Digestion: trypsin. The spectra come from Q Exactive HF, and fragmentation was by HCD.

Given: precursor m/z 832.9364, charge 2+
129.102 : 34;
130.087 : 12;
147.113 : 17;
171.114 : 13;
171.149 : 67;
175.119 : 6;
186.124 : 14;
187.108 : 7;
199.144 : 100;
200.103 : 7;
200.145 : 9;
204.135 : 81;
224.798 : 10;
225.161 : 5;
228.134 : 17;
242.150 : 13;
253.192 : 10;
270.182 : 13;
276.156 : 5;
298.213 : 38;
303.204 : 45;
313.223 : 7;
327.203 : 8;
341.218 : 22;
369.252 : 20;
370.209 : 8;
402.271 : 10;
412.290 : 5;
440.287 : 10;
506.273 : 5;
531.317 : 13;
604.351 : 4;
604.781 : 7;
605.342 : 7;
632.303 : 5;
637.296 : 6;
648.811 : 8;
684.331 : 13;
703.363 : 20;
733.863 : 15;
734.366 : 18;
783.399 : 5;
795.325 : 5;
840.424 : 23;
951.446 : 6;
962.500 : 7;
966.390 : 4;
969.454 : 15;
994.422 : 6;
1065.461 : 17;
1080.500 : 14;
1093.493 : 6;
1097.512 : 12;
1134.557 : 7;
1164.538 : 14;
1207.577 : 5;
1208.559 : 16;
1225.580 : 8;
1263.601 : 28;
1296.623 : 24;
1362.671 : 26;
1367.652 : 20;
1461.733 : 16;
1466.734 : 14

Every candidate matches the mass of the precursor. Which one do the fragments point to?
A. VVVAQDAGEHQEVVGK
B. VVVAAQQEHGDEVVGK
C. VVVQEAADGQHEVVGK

Answer B: VVVAAQQEHGDEVVGK.

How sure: 0.99
Peak identities:
199.144 → b2
204.135 → y2
171.149 → a2
303.204 → y3
298.213 → b3
129.102 → y1-18
1263.601 → b12
1362.671 → b13
1296.623 → y12
840.424 → y8
341.218 → int. VVAA
1367.652 → y13
703.363 → y7
369.252 → b4
734.366 → y14(2+) M+1
147.113 → y1
1461.733 → b14
1208.559 → y11-17
969.454 → y9
733.863 → y14(2+)
1080.500 → y10-17
1466.734 → y14
186.124 → y2-18
270.182 → int. VVA
684.331 → y13(2+)
531.317 → y5
171.114 → int. VA
242.150 → int. VAA
1097.512 → y10
130.087 → y1-17
440.287 → b5
402.271 → y4
648.811 → y12(2+)
1225.580 → y11
370.209 → int. VAAQ
604.781 → y11-17(2+)
187.108 → y2-17
962.500 → b9
1134.557 → b11
200.103 → int. AQ
951.446 → y9-18
412.290 → a5
783.399 → y15(2+)
632.303 → b12(2+)
1207.577 → y11-18